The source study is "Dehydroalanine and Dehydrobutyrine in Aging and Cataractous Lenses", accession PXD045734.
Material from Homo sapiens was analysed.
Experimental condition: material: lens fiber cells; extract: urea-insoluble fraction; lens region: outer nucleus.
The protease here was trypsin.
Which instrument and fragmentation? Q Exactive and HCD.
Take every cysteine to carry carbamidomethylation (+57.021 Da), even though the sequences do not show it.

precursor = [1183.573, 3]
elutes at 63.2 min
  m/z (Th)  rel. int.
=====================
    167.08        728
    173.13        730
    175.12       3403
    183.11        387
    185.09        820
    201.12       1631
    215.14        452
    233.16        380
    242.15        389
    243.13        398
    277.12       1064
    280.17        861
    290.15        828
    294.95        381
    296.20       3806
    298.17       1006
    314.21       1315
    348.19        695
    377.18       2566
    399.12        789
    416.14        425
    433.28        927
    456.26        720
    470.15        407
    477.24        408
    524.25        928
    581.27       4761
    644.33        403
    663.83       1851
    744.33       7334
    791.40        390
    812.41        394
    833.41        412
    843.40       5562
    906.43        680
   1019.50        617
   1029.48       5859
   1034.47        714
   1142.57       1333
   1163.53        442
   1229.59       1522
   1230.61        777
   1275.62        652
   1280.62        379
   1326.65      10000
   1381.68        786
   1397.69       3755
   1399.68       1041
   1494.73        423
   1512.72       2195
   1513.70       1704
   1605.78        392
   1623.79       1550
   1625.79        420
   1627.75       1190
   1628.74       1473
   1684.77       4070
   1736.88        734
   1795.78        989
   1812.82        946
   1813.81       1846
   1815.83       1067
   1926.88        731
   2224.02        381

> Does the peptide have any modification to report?
Affirmative: deamidation on N8 and deamidation on N12.

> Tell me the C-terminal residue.
Arginine (R).

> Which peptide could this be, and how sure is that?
{"ISLFEGAN[Deamidated]FKGN[Deamidated]TIEIQGDDAPSLWVYGFSDR": "95%"}

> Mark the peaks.
167.08: int(PS-H2O) | 173.13: a2 | 175.12: y1 | 183.11: b2-H2O | 185.09: int(PS) | 201.12: b2 | 215.14: int(TI) | 242.15: int(IQ) | 243.13: int(IE) | 277.12: int(FE) | 280.17: int(PSL-H2O) | 290.15: y2 | 296.20: b3-H2O | 298.17: int(PSL) | 314.21: b3 | 348.19: int(SLF) | 377.18: y3 | 416.14: int(QGDD) | 477.24: int(SLFE) | 524.25: y4 | 581.27: y5 | 663.83: y11 2+ | 744.33: y6 | 812.41: b15 2+ | 833.41: b8 | 843.40: y7 | 1029.48: y8 | 1142.57: y9 | 1229.59: y10 | 1280.62: b12 | 1326.65: y11 | 1381.68: b13 | 1397.69: y12 | 1494.73: b14 | 1512.72: y13 | 1605.78: b15-H2O | 1623.79: b15 | 1627.75: y14 | 1628.74: y14 iso1 | 1684.77: y15 | 1736.88: b16 | 1795.78: y16-NH3 | 1812.82: y16 | 1813.81: y16 iso1

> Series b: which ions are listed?
b2, b3, b8, b12, b13, b14, b15 and b16.

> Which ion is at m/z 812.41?
m/z 812.41, ion b15 2+, the first 15 residues (ISLFEGANFKGNTIE), charge 2+.